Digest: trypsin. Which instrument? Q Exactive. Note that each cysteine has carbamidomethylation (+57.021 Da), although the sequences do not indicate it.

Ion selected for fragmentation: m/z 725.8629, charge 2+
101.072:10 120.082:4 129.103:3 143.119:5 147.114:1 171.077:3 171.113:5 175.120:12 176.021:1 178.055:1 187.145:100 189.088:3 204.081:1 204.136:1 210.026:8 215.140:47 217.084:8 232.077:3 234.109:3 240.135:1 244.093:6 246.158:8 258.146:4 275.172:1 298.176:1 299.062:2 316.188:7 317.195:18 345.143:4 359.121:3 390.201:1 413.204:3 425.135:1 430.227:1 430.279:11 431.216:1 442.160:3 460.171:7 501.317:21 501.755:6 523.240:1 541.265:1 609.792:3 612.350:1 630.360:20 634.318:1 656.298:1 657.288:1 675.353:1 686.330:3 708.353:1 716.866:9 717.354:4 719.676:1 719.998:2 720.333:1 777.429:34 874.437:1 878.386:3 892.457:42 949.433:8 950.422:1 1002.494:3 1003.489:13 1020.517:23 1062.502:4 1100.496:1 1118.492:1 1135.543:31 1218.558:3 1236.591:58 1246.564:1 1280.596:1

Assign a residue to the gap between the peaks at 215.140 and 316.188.
That is a gap of 101.048, so it matches threonine (T) (residue mass 101.048).

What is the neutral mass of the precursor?
First m/z − 1.00728, then × 2: 1449.711 Da.

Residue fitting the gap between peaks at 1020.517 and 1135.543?
The peaks are 115.026 apart, matching aspartate (D) with residue mass 115.027.

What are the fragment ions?
187.145: a2
1236.591: y11
215.140: b2
892.457: y8
777.429: y7
1135.543: y10
1020.517: y9
501.317: y5
630.360: y6
317.195: y3
1003.489: y9-NH3
175.120: y1
430.279: y4
101.072: Q immonium
716.866: p-H2O++
246.158: y2
217.084: internal-TD
460.171: internal-TDQD
316.188: b3
244.093: internal-DQ
501.755: y9-H2O++
120.082: F immonium
345.143: internal-TDQ
717.354: p-NH3++
359.121: internal-DQD
189.088: internal-TD-CO
413.204: b4-H2O
609.792: y11-H2O++
950.422: b8
431.216: b4
541.265: b5-H2O
612.350: y6-H2O
298.176: b3-H2O
656.298: b6-H2O

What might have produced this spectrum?
1. TLTDQDFEALAAR: 99%

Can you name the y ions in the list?
y1, y2, y3, y4, y5, y6, y7, y8, y9, y10 and y11.

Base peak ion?
m/z 187.145 corresponds to a2, i.e. the first 2 residues (TL), charge 1+, minus CO.